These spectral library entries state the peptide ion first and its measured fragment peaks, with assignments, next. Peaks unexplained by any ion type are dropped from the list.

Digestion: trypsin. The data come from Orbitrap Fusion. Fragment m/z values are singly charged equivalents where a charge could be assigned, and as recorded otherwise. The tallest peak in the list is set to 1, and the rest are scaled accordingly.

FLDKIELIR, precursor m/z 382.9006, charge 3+
120.081	1.00 = imm F
643.412	0.24 = y5
530.330	0.23 = y4
233.165	0.10 = a2
175.119	0.07 = y1
244.130	0.07 = b4-NH3 2+
886.534	0.06 = y7
401.286	0.06 = y3
288.202	0.03 = y2
386.258	0.03 = y6 2+
771.507	0.02 = y6
357.215	0.02 = LDK internal
Est. probability: 0.99

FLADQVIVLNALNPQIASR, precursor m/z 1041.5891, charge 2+
1295.745	1.00 = y12
1083.582	0.99 = y10
671.382	0.93 = y6
120.081	0.73 = imm F
1196.666	0.71 = y11
1408.813	0.64 = y13
785.426	0.54 = y7
261.160	0.41 = b2
262.151	0.39 = y2
333.185	0.33 = y3
898.505	0.31 = y8
Est. probability: 0.99

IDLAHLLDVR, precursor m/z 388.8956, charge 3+
274.188	1.00 = y2
110.072	0.44 = imm H
201.123	0.30 = a2
615.383	0.24 = y5
437.212	0.17 = DLAH internal
229.119	0.15 = b2
175.118	0.13 = y1
322.187	0.10 = LAH internal
479.258	0.07 = HLLD internal
376.724	0.06 = y6 2+
Est. probability: 0.99